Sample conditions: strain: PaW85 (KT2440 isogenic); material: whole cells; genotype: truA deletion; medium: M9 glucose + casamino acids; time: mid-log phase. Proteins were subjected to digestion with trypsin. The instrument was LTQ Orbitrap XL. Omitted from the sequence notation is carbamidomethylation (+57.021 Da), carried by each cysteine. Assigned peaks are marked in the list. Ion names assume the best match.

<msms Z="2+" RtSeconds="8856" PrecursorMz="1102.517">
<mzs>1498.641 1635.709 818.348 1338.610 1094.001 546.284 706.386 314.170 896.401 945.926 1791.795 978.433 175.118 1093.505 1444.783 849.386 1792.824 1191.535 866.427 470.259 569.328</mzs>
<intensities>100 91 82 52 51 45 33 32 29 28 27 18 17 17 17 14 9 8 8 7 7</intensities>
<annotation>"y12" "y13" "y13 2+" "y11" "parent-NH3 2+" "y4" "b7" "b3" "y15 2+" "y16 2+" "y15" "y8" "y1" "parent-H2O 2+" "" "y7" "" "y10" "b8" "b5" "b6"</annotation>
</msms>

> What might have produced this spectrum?
1. ALEVGVHCFNVESTDELER (prob. 99%)

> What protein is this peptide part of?
Diaminopimelate decarboxylase (lysA-II, Q88CF4), residues 114 to 132.